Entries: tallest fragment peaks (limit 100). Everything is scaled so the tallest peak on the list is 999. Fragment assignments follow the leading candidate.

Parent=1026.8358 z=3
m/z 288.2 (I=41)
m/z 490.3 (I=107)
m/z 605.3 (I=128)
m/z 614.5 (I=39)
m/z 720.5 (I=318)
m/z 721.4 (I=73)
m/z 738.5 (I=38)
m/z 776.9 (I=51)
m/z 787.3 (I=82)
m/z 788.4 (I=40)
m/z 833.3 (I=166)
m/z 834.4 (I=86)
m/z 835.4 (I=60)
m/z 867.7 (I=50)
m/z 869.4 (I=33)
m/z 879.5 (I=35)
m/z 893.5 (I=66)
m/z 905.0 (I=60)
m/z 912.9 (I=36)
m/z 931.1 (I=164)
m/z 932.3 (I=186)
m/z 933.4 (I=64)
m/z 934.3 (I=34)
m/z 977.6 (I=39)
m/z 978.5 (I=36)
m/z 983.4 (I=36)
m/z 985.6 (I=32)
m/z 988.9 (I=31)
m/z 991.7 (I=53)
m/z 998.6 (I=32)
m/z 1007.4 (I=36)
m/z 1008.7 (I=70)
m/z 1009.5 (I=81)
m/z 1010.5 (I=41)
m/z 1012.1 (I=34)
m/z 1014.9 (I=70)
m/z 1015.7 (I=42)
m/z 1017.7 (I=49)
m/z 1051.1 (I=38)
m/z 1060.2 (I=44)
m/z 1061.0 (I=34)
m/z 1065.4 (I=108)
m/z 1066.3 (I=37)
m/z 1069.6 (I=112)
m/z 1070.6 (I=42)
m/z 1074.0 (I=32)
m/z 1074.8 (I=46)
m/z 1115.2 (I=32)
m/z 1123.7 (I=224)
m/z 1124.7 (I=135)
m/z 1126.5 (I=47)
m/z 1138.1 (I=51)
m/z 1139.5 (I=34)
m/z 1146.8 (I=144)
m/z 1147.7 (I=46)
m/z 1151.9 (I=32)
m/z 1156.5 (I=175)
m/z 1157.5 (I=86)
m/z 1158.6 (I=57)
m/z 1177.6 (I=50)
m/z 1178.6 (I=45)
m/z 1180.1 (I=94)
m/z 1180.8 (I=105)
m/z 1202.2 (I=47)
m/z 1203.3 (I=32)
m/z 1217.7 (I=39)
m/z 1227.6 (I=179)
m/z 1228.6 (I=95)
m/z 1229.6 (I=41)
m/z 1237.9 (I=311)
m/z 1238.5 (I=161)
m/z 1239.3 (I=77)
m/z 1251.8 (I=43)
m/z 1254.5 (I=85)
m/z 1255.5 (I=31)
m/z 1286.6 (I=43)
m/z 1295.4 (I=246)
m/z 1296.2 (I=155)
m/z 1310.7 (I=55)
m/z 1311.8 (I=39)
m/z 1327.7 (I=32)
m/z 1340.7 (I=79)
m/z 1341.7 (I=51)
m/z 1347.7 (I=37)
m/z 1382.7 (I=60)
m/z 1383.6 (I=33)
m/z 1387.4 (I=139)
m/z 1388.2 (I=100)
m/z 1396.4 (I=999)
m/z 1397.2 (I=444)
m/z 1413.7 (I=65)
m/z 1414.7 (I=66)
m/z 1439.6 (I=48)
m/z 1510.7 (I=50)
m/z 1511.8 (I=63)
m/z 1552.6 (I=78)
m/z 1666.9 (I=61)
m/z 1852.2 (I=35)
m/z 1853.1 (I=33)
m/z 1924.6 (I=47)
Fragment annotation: y2 at 288.2, y4 at 490.3, y5 at 605.3, y7 at 833.3, y8 at 932.3, y9 at 1069.6, y10 at 1156.5, y11 at 1227.6, y13 at 1413.7, y17^2 at 912.9, y21^2 at 1146.8, b6 at 787.3, b8 at 983.4, b10 at 1254.5, b11 at 1382.7, b12 at 1439.6, b13 at 1552.6, b13^2 at 776.9, b19^2 at 1074.0, b20^2 at 1123.7, b21^2 at 1180.1, b22^2 at 1237.9, b23^2 at 1295.4, b25^2 at 1396.4, y6 or b12^2 at 720.5, y25^3 or b25^3 at 931.1, b19-18^2 or b19-17^2 at 1065.4, b6 M+1 at 788.4, y7 M+1 at 834.4, y8 M+1 at 933.4, y9 M+1 at 1070.6, y10 M+1 at 1157.5, y11 M+1 at 1228.6, b10 M+1 at 1255.5, b11 M+1 at 1383.6, y13 M+1 at 1414.7
Assignment: [Acetyl]-MDNQQQPVRDQGLISVASHVLDDSDIR (confidence 0.99)
Modified residues: acetylation on the N-terminus; Intensity explained: 55%; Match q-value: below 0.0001; Order not shown by the fragments: M1-Q6, P7-V8, R9-D10, S15-V16, S24-D25, I26-R27

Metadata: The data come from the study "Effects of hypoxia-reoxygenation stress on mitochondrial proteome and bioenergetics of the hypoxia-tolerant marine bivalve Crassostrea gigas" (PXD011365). Sample organism: Magallana gigas. The peptides result from digestion with trypsin. Fragmented using CID. Low-resolution MS/MS; allow 0.5 m/z on fragment masses.